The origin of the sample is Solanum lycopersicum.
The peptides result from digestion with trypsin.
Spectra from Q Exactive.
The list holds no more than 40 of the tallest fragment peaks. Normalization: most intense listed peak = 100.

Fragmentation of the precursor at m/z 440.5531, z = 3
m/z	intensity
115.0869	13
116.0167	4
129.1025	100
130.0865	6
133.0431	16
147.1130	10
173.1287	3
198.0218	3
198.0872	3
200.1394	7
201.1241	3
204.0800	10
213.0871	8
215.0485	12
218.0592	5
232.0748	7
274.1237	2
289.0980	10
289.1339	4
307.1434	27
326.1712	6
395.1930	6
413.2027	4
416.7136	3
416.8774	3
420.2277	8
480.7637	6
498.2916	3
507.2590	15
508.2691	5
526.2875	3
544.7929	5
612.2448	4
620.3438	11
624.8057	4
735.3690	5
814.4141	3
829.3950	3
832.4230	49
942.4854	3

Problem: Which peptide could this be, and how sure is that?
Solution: AC[+57.0215]GAKPDLSLC[+57.0215]K, probability 0.99

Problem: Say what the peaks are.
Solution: 147.1130 = y1 +K, 307.1434 = y2 +C[+57.0215], 420.2277 = y3 +L, 507.2590 = y4 +S, 620.3438 = y5 +L, 735.3690 = y6 +D, 832.4230 = y7 +P, 416.7136 = y7++, 480.7637 = y8++ +K, 544.7929 = y10++ +GA, 624.8057 = y11++ +C[+57.0215], 416.8774 = y11+++, 232.0748 = b2 +AC[+57.0215], 289.0980 = b3 +G, 129.1025 = y1-H2O, 130.0865 = y1-NH3, 289.1339 = y2-H2O, 814.4141 = y7-H2O, 204.0800 = a2, 173.1287 = internal-LS-CO, 200.1394 = internal-AK, 201.1241 = internal-LS, 213.0871 = internal-PD, 218.0592 = internal-C[+57.0215]G, 274.1237 = internal-LC[+57.0215], 326.1712 = internal-PDL, 413.2027 = internal-PDLS, 526.2875 = internal-PDLSL, 133.0431 = immonium C(cam)